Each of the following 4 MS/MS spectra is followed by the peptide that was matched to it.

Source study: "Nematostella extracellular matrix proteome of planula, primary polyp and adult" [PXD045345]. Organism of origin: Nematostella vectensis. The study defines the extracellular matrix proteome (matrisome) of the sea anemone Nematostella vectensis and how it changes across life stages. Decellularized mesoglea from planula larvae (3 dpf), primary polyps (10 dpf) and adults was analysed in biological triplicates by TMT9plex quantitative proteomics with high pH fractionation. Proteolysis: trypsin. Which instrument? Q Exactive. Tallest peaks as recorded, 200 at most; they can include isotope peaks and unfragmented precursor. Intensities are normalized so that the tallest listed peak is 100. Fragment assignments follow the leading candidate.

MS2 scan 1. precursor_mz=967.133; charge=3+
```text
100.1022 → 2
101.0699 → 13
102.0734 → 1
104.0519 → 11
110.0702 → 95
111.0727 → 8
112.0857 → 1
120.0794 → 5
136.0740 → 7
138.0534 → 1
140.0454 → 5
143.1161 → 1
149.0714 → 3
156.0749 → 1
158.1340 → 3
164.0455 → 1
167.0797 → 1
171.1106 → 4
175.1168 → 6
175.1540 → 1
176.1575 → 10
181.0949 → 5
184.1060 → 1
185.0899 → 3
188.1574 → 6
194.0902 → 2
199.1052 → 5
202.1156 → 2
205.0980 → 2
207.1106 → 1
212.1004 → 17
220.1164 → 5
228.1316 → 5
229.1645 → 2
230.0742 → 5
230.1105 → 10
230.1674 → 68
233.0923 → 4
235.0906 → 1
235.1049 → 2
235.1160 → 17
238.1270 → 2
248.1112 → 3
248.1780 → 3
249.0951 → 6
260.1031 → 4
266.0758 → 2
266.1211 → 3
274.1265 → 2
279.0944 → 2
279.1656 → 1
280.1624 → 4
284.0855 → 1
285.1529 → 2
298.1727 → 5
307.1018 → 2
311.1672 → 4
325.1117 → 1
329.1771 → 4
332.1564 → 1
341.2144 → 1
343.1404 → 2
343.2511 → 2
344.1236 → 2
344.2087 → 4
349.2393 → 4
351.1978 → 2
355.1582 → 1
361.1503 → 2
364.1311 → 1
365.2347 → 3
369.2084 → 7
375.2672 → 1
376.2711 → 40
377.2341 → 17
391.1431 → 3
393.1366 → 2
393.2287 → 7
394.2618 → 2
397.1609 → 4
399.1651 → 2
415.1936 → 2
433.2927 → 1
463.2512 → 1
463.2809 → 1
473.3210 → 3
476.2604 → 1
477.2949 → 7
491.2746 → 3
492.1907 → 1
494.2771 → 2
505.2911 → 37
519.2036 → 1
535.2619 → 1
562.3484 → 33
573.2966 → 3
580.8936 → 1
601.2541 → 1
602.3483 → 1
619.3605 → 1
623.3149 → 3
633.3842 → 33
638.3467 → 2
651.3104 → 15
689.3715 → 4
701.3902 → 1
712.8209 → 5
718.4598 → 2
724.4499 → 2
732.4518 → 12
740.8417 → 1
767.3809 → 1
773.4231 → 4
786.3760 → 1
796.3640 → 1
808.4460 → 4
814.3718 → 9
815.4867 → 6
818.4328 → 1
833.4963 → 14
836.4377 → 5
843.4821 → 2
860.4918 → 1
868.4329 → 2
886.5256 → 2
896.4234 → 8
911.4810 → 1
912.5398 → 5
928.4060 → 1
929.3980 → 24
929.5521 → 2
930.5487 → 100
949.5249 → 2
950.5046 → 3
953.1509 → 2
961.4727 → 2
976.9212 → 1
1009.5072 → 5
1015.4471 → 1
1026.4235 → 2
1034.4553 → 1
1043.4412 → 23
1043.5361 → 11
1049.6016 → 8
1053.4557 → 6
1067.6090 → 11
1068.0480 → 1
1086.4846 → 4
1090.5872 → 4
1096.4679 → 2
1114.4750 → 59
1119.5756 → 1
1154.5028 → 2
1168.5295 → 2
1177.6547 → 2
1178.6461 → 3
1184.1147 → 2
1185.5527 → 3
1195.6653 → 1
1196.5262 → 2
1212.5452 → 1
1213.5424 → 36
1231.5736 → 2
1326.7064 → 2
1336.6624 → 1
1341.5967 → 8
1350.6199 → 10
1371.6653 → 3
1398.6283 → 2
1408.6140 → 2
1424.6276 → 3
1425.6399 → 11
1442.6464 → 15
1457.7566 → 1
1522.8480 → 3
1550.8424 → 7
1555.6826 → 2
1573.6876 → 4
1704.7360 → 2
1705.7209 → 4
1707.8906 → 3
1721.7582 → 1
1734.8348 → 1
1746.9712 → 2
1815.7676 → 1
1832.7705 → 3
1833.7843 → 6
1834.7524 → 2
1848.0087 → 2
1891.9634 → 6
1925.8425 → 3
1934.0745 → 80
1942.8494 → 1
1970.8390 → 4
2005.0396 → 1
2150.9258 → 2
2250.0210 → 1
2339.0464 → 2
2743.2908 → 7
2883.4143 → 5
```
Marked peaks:
101.0699 → imm Q
102.0734 → imm Q M+1
104.0519 → imm M
110.0702 → imm H
111.0727 → imm H M+1
136.0740 → imm Y
143.1161 → internal-AV-CO
171.1106 → internal-AV
181.0949 → internal-PT-H2O
199.1052 → internal-PT
202.1156 → internal-QT-CO
205.0980 → internal-TM-CO
212.1004 → internal-QT-H2O
228.1316 → internal-VQ
230.0742 → internal-DN
230.1105 → internal-QT
230.1674 → tag ion
233.0923 → internal-TM
235.1160 → internal-HP
238.1270 → internal-QH-CO
260.1031 → internal-MQ
266.1211 → internal-QH
279.0944 → internal-YD
280.1624 → internal-PTV-H2O
285.1529 → internal-NAV
298.1727 → internal-PTV
311.1672 → internal-VQT-H2O
329.1771 → internal-VQT
343.1404 → internal-QTM-H2O
361.1503 → internal-QTM
364.1311 → internal-TMM
365.2347 → a1
369.2084 → internal-PTVA
376.2711 → y1
391.1431 → internal-MMQ
393.1366 → internal-YDN
393.2287 → b1
397.1609 → internal-MQH
492.1907 → internal-QTMM
494.2771 → a2
562.3484 → y2
623.3149 → a3
633.3842 → y3
651.3104 → b3
732.4518 → y4
786.3760 → a4
796.3640 → b4-H2O
814.3718 → b4
815.4867 → y5-H2O
833.4963 → y5
912.5398 → y6-H2O
929.3980 → b5
930.5487 → y6
1015.4471 → a6
1043.4412 → b6
1049.6016 → y7-H2O
1067.6090 → y7
1086.4846 → a7
1096.4679 → b7-H2O
1114.4750 → b7
1177.6547 → y8-H2O
1178.6461 → y8-NH3
1185.5527 → a8
1195.6653 → y8
1196.5262 → b8-NH3
1213.5424 → b8
1326.7064 → y9
1341.5967 → b9
1424.6276 → b10-H2O
1442.6464 → b10
1555.6826 → b11-H2O
1573.6876 → b11
1704.7360 → b12
1815.7676 → b13-NH3
1832.7705 → b13
2150.9258 → b16-NH3
Peptide: (tmt)-YEEYDNAVQTMMQHPTVAWK(tmt) [0.99]
Mods: a TMT 6/10/11-plex tag on the N-terminus and a TMT 6/10/11-plex tag on K20
Calculated monoisotopic mass: 2898.4086 Da
Bond coverage: 18 of 19
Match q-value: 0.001
Species: Nematostella vectensis
Neutral mass: 2898.377 Da

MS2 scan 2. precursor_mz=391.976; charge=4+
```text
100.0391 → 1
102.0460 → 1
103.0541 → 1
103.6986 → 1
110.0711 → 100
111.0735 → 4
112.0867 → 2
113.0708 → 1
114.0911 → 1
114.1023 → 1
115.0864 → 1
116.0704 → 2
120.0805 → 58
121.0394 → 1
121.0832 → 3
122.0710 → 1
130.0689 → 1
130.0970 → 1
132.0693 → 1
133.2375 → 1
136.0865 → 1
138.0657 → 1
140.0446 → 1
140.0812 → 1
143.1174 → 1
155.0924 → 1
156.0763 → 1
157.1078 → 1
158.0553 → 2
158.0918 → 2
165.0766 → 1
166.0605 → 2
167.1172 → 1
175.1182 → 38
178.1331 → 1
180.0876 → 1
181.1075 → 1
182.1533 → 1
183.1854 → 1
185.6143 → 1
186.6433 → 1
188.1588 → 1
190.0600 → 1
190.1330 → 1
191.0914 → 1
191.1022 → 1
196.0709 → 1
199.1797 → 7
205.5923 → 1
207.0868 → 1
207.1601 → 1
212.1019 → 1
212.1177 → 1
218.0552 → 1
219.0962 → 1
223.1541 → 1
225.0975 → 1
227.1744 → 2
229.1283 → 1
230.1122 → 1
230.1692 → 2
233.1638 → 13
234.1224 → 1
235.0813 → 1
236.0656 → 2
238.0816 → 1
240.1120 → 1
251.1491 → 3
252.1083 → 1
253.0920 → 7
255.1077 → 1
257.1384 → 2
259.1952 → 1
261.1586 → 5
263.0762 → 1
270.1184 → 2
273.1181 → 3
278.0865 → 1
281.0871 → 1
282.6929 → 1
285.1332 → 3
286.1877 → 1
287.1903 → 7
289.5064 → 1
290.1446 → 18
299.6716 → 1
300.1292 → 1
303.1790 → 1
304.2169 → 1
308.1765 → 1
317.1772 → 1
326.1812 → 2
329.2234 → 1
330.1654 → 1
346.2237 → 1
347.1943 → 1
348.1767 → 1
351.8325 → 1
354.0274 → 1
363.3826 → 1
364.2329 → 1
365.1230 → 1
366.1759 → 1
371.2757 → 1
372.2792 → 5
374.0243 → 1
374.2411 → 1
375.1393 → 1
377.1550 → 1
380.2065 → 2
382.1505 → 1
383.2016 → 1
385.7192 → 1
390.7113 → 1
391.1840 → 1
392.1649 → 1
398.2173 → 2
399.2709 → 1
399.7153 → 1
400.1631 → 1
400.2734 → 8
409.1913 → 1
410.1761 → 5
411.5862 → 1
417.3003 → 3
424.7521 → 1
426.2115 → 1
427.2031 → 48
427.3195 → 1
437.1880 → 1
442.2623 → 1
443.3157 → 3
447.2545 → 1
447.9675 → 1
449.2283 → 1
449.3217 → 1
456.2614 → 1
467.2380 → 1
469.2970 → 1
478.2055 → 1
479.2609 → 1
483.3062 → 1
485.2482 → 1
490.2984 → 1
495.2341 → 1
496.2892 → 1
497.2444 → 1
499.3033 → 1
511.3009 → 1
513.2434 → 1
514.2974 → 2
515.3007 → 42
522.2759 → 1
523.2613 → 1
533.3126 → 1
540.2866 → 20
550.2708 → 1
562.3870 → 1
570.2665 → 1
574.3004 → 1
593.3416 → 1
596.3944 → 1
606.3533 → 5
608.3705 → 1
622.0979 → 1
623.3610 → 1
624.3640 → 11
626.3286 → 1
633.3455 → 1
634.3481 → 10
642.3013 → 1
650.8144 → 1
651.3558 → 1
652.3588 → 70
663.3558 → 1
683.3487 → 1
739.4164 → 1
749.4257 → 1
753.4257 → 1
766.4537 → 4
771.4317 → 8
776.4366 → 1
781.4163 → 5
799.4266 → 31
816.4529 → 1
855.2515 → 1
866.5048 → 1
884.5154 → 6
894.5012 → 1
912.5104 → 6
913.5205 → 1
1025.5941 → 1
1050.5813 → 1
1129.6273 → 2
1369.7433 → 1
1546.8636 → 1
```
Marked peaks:
110.0711 → imm H
111.0735 → imm H M+1
112.0867 → imm R-NH3
120.0805 → imm F
121.0832 → imm F M+1
157.1078 → y1-H2O
158.0918 → y1-NH3
175.1182 → y1
199.1797 → internal-II-CO
205.5923 → y3-NH3++
223.1541 → internal-IH-CO
225.0975 → internal-DH-CO
227.1744 → internal-II
230.1692 → tag ion
233.1638 → internal-FI-CO
251.1491 → internal-IH
253.0920 → internal-DH
257.1384 → internal-HF-CO
259.1952 → a1
261.1586 → internal-FI
273.1181 → y2-NH3
285.1332 → internal-HF
287.1903 → b1
290.1446 → y2
364.2329 → internal-IIH
366.1759 → internal-LDH
372.2792 → a2
374.2411 → internal-FII
398.2173 → internal-HFI
400.1631 → internal-DHF
400.2734 → b2
409.1913 → y3-H2O
410.1761 → y3-NH3
427.2031 → y3
479.2609 → internal-IIHD
511.3009 → internal-HFII
513.2434 → internal-LDHF
515.3007 → b3
522.2759 → y4-H2O
523.2613 → y4-NH3
540.2866 → y4
574.3004 → y9-H2O++
624.3640 → a4
634.3481 → b4-H2O
652.3588 → b4
749.4257 → y6-NH3
766.4537 → y6
771.4317 → a5
781.4163 → b5-H2O
799.4266 → b5
884.5154 → a6
894.5012 → b6-H2O
912.5104 → b6
913.5205 → b6 M+1
1025.5941 → b7
1050.5813 → y8
Peptide: (tmt)-GLDHFIIIHDR [0.99]
Mods: a TMT 6/10/11-plex tag on the N-terminus
Calculated monoisotopic mass: 1563.8725 Da
Bond coverage: 10 of 10
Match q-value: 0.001
Species: Nematostella vectensis
Neutral mass: 1563.875 Da

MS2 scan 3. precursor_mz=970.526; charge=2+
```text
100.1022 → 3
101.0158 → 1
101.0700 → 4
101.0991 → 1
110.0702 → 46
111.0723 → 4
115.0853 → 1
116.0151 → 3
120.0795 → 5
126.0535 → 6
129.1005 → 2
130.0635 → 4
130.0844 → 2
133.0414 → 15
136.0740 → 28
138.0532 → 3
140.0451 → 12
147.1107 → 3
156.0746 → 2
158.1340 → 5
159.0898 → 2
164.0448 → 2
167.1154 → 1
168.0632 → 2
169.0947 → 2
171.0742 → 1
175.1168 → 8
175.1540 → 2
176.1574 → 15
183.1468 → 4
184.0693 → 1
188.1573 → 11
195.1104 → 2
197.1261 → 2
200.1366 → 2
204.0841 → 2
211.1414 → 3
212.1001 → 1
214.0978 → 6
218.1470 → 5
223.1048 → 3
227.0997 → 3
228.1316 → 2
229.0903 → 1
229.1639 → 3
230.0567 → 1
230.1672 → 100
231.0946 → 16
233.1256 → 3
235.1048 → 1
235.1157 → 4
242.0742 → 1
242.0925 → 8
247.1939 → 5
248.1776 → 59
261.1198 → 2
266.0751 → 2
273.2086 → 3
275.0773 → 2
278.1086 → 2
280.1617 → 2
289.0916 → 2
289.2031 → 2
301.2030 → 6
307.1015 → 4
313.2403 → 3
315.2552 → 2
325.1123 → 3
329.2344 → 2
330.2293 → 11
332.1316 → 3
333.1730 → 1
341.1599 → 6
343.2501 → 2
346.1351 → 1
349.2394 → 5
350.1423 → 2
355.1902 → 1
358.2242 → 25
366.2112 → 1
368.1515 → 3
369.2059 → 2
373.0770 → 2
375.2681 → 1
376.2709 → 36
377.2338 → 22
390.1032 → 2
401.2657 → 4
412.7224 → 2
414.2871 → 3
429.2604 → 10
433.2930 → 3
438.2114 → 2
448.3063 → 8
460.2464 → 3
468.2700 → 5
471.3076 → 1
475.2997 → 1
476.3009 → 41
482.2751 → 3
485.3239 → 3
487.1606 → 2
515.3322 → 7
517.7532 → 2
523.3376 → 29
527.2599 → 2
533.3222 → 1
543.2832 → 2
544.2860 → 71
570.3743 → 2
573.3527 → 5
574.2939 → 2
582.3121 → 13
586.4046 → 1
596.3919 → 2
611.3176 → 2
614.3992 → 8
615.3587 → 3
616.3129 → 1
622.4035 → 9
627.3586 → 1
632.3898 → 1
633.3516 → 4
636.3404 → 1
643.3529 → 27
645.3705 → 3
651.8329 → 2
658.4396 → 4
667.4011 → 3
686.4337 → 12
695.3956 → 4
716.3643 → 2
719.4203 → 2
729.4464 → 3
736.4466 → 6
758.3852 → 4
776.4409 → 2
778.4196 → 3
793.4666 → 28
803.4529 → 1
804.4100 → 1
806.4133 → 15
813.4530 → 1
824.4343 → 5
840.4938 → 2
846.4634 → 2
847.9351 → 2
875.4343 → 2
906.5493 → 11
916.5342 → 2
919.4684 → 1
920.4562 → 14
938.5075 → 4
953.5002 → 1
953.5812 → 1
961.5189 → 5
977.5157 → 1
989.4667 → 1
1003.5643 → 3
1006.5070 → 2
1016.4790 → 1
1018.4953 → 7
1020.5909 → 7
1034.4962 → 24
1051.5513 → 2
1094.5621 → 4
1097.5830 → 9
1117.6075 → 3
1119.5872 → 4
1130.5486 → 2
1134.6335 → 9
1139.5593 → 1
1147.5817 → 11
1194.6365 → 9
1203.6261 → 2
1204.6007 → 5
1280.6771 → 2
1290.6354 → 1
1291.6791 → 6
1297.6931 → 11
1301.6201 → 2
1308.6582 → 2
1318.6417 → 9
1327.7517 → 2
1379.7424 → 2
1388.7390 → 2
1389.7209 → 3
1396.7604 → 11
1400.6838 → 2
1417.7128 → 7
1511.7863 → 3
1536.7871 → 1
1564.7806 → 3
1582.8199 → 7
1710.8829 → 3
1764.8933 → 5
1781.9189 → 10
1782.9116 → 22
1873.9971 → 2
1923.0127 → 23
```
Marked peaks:
101.0700 → imm Q
120.0795 → imm F
136.0740 → imm Y
200.1366 → internal-NI-CO
228.1316 → internal-NI
229.0903 → internal-NN
230.1672 → tag ion
278.1086 → internal-YN
330.2293 → a1
358.2242 → b1
376.2709 → y1
401.2657 → a2
429.2604 → b2
523.3376 → y2
527.2599 → b3-NH3
544.2860 → b3
615.3587 → a4
622.4035 → y3
643.3529 → b4
719.4203 → y4-NH3
736.4466 → y4
776.4409 → y5-NH3
778.4196 → a5
793.4666 → y5
806.4133 → b5
906.5493 → y6
920.4562 → b6
961.5189 → precursor-H2O++
1003.5643 → y7-NH3
1006.5070 → a7
1016.4790 → b7-H2O
1020.5909 → y7
1034.4962 → b7
1117.6075 → y8-NH3
1119.5872 → a8
1130.5486 → b8-NH3
1134.6335 → y8
1147.5817 → b8
1204.6007 → b9
1280.6771 → y9-NH3
1297.6931 → y9
1301.6201 → b10-NH3
1318.6417 → b10
1379.7424 → y10-NH3
1389.7209 → a11
1396.7604 → y10
1400.6838 → b11-NH3
1417.7128 → b11
1511.7863 → y11
1536.7871 → a12
1564.7806 → b12
1582.8199 → y12
Peptide: (tmt)-QADVYNNIGNVFK(tmt) [0.99]
Mods: a TMT 6/10/11-plex tag on the N-terminus and a TMT 6/10/11-plex tag on K13
Calculated monoisotopic mass: 1939.0569 Da
Bond coverage: 12 of 12
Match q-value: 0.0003
Species: Nematostella vectensis
Neutral mass: 1939.037 Da

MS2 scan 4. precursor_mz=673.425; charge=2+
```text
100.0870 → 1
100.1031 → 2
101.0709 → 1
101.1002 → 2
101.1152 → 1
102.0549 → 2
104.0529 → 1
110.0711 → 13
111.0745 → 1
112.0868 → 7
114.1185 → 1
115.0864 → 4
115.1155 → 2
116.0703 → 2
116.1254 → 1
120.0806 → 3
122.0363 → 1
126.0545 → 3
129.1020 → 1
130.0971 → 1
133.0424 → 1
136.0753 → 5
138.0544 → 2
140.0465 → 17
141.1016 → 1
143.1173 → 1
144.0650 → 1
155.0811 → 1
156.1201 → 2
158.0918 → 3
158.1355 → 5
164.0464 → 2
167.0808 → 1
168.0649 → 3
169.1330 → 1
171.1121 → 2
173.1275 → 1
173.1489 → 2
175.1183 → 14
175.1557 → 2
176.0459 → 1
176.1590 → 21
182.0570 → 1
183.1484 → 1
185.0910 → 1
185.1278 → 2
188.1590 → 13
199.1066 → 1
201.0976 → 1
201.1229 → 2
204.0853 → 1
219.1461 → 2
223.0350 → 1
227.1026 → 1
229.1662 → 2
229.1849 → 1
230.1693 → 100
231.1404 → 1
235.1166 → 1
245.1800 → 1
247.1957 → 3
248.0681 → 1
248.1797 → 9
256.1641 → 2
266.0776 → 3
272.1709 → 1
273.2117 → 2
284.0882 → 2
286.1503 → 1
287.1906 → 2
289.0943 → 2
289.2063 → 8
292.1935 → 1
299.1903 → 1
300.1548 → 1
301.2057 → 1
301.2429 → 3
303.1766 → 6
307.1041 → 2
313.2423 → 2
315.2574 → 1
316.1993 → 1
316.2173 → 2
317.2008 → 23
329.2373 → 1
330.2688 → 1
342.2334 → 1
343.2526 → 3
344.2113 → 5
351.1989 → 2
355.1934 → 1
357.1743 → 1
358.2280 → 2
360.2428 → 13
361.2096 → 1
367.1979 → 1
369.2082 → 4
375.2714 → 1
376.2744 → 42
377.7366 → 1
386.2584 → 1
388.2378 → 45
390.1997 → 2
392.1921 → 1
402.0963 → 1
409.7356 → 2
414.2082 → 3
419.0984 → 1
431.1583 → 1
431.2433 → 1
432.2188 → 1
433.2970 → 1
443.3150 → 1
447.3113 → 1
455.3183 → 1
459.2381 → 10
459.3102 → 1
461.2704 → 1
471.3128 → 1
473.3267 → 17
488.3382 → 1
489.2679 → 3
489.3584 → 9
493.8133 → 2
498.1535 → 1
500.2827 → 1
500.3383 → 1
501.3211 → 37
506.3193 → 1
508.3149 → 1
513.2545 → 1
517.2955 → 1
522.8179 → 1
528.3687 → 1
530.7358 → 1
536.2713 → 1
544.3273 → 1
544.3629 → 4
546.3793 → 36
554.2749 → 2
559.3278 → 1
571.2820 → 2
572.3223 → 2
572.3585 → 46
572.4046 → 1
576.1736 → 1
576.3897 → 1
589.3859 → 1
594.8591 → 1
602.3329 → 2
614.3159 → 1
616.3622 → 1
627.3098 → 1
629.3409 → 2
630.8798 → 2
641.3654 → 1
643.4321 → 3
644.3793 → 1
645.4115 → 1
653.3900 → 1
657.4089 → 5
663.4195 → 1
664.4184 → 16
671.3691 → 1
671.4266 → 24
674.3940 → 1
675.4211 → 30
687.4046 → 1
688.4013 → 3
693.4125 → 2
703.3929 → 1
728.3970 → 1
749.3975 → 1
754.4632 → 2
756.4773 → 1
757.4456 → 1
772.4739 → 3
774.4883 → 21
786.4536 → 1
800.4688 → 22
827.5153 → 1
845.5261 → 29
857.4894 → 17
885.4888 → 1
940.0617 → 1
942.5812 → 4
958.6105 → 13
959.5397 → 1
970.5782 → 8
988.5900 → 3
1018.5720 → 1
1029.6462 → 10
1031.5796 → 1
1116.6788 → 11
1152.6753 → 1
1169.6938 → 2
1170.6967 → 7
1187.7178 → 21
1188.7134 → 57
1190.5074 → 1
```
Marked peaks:
102.0549 → imm E
143.1173 → internal-AV-CO
171.1121 → internal-AV
185.1278 → internal-AI
230.1693 → tag ion
256.1641 → internal-AIA
289.2063 → a1
300.1548 → internal-AVE
317.2008 → b1
357.1743 → internal-AVEG
360.2428 → a2
376.2744 → y1
388.2378 → b2
473.3267 → a3
489.3584 → y2
501.3211 → b3
506.3193 → y8-H2O++
528.3687 → y3-H2O
544.3629 → a4
546.3793 → y3
572.3585 → b4
643.4321 → a5
657.4089 → y4-H2O
664.4184 → precursor-H2O++
671.4266 → b5
675.4211 → y4
756.4773 → y5-H2O
772.4739 → a6
774.4883 → y5
800.4688 → b6
827.5153 → y6-H2O
845.5261 → y6
857.4894 → b7
942.5812 → a8
958.6105 → y7
970.5782 → b8
1029.6462 → y8
Peptide: (tmt)-SAIAVEGLK(tmt) [0.99]
Mods: a TMT 6/10/11-plex tag on the N-terminus and a TMT 6/10/11-plex tag on K9
Calculated monoisotopic mass: 1344.8382 Da
Bond coverage: 8 of 8
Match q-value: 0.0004
Species: Nematostella vectensis
Neutral mass: 1344.835 Da